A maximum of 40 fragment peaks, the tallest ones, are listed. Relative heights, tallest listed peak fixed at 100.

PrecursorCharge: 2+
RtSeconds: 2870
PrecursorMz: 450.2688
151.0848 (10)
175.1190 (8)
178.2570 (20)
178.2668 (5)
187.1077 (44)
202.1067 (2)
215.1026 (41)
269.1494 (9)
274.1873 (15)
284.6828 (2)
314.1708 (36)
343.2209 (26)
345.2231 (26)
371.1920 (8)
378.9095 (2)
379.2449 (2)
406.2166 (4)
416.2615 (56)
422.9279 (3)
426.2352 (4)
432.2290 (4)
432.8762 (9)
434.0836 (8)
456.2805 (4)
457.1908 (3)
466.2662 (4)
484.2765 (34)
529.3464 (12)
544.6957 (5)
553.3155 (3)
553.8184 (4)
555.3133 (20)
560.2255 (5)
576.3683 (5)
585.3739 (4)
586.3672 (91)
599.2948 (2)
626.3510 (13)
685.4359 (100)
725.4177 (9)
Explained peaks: 175.1190 is y1 | 274.1873 is y2 | 345.2231 is y3 | 416.2615 is y4 | 529.3464 is y5 | 586.3672 is y6 | 685.4359 is y7 | 343.2209 is y7²⁺ | 215.1026 is b2 | 314.1708 is b3 | 371.1920 is b4 | 484.2765 is b5 | 555.3133 is b6 | 626.3510 is b7 | 725.4177 is b8 | 466.2662 is b5-H2O | 187.1077 is a2 | 456.2805 is a5
Best hit: DVVGLAAVR
Match confidence: confident
Also possible: none
Modifications: none | Mass error: -0.6 ppm | Intensity explained: 83% | Backbone bonds with an ion: 7 of 8 | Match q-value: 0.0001 | Source protein: Transmembrane protein 104 (TMEM104, Q8NE00)

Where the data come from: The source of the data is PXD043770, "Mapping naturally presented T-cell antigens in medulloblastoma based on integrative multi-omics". Sampled organism(s): Homo sapiens. Sample details: material: brain tumor tissue; clinical group: medulloblastoma; extract: HLA class I immunoprecipitation (W6/32). Keep in mind that nobody digested this sample with a protease before measuring it. The instrument was Orbitrap Fusion Lumos, and the fragmentation method was CID.